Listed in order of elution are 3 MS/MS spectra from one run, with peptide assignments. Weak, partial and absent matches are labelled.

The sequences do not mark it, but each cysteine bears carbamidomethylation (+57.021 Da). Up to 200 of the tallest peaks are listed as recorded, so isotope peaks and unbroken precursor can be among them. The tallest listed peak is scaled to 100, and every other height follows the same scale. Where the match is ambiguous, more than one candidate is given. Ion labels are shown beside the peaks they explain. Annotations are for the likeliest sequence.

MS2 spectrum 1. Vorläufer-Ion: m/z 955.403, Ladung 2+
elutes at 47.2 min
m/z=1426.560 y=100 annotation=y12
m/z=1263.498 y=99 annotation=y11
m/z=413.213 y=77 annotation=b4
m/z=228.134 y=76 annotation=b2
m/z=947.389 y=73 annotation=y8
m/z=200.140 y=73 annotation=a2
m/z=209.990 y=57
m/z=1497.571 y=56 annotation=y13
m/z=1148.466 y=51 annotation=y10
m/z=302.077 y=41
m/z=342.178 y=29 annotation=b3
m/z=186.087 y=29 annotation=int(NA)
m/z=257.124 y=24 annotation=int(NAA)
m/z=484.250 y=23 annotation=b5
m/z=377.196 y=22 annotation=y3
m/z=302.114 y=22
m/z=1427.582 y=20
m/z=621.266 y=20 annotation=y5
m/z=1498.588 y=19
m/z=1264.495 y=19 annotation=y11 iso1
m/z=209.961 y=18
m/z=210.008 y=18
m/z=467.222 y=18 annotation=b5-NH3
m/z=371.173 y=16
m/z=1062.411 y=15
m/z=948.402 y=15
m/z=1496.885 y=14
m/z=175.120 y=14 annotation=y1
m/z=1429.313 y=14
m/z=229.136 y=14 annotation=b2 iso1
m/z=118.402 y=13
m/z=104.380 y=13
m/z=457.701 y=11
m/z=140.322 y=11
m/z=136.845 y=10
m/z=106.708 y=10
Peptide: NINAAYN[+0.9840]SNPNDEDAMR, high or NINAAYNSN[+0.9840]PNDEDAMR, very low

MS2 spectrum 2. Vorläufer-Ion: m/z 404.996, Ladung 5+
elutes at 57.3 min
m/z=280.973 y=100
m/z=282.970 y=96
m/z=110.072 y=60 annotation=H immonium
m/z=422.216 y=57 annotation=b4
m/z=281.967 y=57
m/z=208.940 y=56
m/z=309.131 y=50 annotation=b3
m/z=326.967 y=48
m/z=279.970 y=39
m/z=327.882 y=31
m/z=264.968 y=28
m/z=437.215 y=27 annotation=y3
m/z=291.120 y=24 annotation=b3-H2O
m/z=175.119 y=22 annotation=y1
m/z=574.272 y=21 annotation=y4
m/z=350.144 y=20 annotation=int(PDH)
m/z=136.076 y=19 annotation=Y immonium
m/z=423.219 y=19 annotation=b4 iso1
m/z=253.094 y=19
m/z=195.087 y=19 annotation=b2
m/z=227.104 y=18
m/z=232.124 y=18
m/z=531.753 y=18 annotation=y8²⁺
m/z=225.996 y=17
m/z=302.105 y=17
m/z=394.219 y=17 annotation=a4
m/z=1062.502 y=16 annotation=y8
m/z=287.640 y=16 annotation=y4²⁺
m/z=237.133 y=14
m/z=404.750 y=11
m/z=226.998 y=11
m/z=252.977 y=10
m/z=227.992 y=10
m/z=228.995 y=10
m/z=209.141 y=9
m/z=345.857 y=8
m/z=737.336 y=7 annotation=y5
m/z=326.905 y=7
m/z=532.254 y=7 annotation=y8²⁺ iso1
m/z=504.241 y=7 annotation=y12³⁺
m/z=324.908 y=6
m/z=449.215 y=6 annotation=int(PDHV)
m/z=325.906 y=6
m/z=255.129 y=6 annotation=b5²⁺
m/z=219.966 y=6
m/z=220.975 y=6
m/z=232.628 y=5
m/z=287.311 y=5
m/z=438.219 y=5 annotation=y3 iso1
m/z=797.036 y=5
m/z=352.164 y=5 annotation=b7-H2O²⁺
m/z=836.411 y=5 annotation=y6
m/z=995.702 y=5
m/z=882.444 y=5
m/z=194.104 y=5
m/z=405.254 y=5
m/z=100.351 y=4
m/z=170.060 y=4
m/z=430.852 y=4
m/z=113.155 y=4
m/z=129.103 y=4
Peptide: HGNLSPDHVPEVYHFDR as its M+2 isotope, very high

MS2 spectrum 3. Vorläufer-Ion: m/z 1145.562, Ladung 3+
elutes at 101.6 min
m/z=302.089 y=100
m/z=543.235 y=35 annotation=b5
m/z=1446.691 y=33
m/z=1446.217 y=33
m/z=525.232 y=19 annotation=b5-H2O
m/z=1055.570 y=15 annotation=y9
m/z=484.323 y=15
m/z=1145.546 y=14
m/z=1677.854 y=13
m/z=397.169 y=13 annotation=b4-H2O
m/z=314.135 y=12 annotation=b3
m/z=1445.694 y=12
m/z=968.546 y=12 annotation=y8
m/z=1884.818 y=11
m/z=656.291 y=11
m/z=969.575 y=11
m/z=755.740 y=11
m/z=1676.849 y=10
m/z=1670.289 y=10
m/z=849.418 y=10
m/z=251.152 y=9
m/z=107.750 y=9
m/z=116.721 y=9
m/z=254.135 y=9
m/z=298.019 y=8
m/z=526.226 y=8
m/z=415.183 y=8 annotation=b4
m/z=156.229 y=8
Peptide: SPETQPIEETALEVYNDTEMVSPETQPIKR as its M+3 isotope, low or SPETQPIEETALEVYN[+0.9840]DTEMVSPETQPIKR as its M+2 isotope, very low

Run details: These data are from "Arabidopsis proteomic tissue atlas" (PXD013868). The sample analysed here came from Arabidopsis thaliana. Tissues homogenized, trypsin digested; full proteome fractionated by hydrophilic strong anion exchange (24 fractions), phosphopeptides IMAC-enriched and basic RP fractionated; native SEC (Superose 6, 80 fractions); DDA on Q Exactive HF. Experimental condition: strain: Columbia-0; genotype: wild type. Protein cleavage by trypsin. Acquisition details: instrument Q Exactive HF, fragmentation HCD.